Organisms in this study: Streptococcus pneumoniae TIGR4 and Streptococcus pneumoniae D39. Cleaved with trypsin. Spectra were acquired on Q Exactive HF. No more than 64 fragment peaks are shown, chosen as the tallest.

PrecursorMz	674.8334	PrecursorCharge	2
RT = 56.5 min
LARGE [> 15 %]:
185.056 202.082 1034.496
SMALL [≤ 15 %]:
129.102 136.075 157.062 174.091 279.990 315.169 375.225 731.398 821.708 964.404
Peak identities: 375.225 y3, 731.398 y6, 1034.496 y9, 202.082 b2, 315.169 b3, 129.102 y1-18, 185.056 b2-17
Assignment: SNISTDLQDVEK, probability 90%
Elemental formula: C55H93N15O24
Matched intensity: 74%
Bond coverage: 4 of 11
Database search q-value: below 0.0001
Protein match: GMP synthase [glutamine-hydrolyzing] (guaA, Q04JQ8)
Location: 2-13
Residues whose order the peaks leave open: S1-N2, S4-D6, L7-D9, V10-K12